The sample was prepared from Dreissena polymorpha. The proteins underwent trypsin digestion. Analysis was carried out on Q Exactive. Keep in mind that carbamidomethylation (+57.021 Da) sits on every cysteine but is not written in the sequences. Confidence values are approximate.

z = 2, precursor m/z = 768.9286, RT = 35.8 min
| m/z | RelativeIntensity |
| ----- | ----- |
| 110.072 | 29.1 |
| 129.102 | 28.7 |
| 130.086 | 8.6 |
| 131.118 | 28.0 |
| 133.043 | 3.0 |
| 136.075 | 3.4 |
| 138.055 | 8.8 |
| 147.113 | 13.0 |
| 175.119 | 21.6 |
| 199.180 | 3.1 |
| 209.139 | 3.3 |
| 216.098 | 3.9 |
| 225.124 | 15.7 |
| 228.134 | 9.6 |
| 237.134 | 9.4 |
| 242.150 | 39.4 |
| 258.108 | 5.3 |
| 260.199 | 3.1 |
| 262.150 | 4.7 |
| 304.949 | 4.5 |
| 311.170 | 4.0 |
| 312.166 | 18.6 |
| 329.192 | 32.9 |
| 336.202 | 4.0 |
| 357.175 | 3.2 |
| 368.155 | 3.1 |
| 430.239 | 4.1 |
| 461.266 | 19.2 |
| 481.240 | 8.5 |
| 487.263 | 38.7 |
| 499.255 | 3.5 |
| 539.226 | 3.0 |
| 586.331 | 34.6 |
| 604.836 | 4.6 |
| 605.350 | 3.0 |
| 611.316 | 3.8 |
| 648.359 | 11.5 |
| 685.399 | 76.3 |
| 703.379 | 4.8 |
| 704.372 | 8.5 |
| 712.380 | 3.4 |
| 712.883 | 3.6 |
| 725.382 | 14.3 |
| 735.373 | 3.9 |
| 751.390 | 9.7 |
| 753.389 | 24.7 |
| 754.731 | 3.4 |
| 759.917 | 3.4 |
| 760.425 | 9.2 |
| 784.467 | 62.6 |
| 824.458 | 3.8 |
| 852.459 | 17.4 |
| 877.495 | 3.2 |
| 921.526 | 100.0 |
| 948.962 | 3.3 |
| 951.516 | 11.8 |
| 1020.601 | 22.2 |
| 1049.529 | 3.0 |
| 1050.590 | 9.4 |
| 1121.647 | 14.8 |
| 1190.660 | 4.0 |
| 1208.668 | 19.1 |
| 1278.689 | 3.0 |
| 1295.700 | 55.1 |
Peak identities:
110.072	imm H
175.119	y1
209.139	int. VH-CO
216.098	int. QS
225.124	b2-NH3
237.134	int. VH
242.150	b2
311.170	b3-H2O
312.166	y3-NH3
329.192	y3
336.202	int. VHV
430.239	y4
461.266	y9++
487.263	y5
499.255	b5-H2O
586.331	y6
604.836	b12++
648.359	y13++
685.399	y7
703.379	y14-H2O++
712.380	y14++
712.883	y14++ 13C
735.373	b7-H2O
753.389	b7
759.917	precursor-H2O++
760.425	precursor-NH3++
784.467	y8
824.458	a8
852.459	b8
921.526	y9
951.516	b9
1020.601	y10
1050.590	b10
1121.647	y11
1190.660	b12-H2O
1208.668	b12
1278.689	y13-NH3
1295.700	y13
Peptide candidates:
  LQSSTVHVVVGTPGR (confident, 99%)
Chemical formula: C66H113N21O21
Calculated mass: 1535.8420 Da
Intensity explained: 80%
Protein: RNA helicase (DPMN_140832, A0A9D4G8B3)
Protein positions: 150-164
Species: Dreissena polymorpha
Residues whose order the peaks leave open: P13-G14